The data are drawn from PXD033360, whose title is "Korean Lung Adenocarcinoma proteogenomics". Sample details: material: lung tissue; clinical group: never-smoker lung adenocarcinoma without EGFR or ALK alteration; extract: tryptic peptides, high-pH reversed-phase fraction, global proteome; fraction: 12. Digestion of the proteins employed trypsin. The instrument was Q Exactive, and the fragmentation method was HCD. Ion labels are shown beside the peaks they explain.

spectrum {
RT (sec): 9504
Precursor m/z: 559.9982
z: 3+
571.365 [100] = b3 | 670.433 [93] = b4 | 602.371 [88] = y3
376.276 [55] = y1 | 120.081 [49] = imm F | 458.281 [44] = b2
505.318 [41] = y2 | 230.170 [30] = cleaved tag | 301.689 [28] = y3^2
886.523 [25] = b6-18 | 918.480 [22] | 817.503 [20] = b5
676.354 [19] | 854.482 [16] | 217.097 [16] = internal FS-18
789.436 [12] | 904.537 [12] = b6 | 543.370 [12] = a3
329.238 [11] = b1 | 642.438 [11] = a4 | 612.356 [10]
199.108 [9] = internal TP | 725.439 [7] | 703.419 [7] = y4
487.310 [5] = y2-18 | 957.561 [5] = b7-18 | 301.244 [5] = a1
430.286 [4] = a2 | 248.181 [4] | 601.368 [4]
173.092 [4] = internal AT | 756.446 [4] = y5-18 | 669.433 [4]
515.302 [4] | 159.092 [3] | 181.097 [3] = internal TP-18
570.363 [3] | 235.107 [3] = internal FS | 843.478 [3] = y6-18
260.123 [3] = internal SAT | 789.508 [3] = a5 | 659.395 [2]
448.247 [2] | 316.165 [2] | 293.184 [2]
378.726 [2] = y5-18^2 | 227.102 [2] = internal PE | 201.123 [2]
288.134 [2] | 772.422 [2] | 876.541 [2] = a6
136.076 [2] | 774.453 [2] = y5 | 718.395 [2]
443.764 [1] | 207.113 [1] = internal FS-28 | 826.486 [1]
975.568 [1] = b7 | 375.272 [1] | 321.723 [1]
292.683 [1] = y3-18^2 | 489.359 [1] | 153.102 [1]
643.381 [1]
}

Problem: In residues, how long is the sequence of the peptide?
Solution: 11 residues in total.

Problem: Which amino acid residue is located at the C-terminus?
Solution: Residue: lysine (K).

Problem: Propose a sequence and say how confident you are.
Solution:
- [+229.1629]-VELVFSATPEK[+229.1629], 99%

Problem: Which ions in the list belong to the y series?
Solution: y1, y2, y3, y4 and y5.

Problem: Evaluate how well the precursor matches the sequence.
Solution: theoretical_mz=559.9991; error=-1.6 ppm.